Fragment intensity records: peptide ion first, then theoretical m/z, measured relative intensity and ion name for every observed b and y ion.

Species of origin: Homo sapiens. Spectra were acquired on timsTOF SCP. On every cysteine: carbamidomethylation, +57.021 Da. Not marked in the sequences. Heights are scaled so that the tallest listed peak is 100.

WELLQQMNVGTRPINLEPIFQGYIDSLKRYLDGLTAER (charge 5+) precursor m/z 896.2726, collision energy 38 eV
316.129|64 [b2]  375.199|51 [y3]  429.213|42 [b3]  542.297|49 [b4]  646.352|57 [y6]  670.356|76 [b5]  798.414|57 [b6]  818.936|82 [y14 2+]  875.478|100 [y15 2+]  985.521|36 [y17 2+]
1012.025|90 [b17 2+]  1060.552|76 [b18 2+]  1228.153|57 [y21 2+]

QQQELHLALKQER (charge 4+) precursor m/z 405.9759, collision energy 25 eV
304.162|89 [y2]  372.722|87 [y6 2+]  429.264|88 [y7 2+]  432.220|64 [y3]  439.230|75 [b7 2+]  497.793|82 [y8 2+]  560.315|21 [y4]  618.857|100 [y10 2+]  673.399|41 [y5]  744.436|54 [y6]
857.520|52 [y7]

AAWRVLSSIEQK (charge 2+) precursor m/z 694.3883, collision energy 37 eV
275.171|90 [y2]  329.161|82 [b3]  404.214|34 [y3]  485.262|64 [b4]  517.298|67 [y4]  584.330|100 [b5]  604.330|79 [y5]  691.362|61 [y6]  697.414|63 [b6]  784.446|61 [b7]
804.446|46 [y7]  871.478|66 [b8]  1059.616|41 [y9]  1113.605|37 [b10]  1241.664|46 [b11]

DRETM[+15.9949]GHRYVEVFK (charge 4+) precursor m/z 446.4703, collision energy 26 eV
294.181|83 [y2]  392.716|32 [y6 2+]  393.250|37 [y3]  401.178|100 [b3]  422.174|49 [b7 2+]  470.766|35 [y7 2+]  500.225|50 [b8 2+]  502.226|69 [b4]  522.292|47 [y4]  539.296|71 [y8 2+]
567.806|57 [y9 2+]  581.757|45 [b9 2+]  621.361|41 [y5]  631.291|53 [b10 2+]  641.324|64 [y10 2+]  691.848|31 [y11 2+]  695.812|77 [b11 2+]  706.282|29 [b6]  745.346|44 [b12 2+]  784.424|28 [y6]
843.341|54 [b7]

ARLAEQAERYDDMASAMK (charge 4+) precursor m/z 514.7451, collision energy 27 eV
278.153|37 [y2]  341.230|49 [b3]  349.190|28 [y3]  412.267|77 [b4]  436.222|45 [y4]  507.260|49 [y5]  541.309|48 [b5]  638.300|56 [y6]  652.323|42 [b11 2+]  658.784|41 [y11 2+]
669.368|28 [b6]  694.303|50 [y12 2+]  709.837|100 [b12 2+]  740.405|31 [b7]  753.327|38 [y7]  758.332|58 [y13 2+]  775.357|50 [b13 2+]  810.875|33 [b14 2+]  822.853|38 [y14 2+]

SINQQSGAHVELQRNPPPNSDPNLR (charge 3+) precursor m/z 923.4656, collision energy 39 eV
443.225|70 [b4]  499.299|6 [y4]  553.783|77 [y10 2+]  571.283|60 [b5]  752.884|21 [y13 2+]  831.919|78 [b15 2+]  923.433|100 [b9]  923.482|85 [y16 2+]  1034.520|6 [b19 2+]  1056.041|42 [y19 2+]
1106.559|30 [y10]  1135.549|17 [b21 2+]  1151.544|6 [b11]  1227.615|37 [y22 2+]

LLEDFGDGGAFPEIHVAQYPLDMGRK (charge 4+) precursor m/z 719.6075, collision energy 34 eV
180.621|5 [y3 2+]  227.175|61 [b2]  356.218|13 [b3]  408.723|72 [y7 2+]  471.245|44 [b4]  490.255|74 [y8 2+]  491.276|60 [y4]  589.803|53 [y10 2+]  606.303|52 [y5]  618.313|100 [b5]
639.337|66 [y11 2+]  675.335|40 [b6]  707.867|71 [y12 2+]  719.387|41 [y6]  764.409|55 [y13 2+]  790.362|56 [b7]  816.440|50 [y7]  828.930|59 [y14 2+]  847.383|56 [b8]  877.456|33 [y15 2+]
904.405|13 [b9]  950.991|84 [y16 2+]  975.442|67 [b10]  979.503|44 [y8]  1015.020|51 [y18 2+]  1030.492|30 [b19 2+]  1043.531|79 [y19 2+]  1101.044|38 [y20 2+]  1107.562|27 [y9]  1122.510|40 [b11]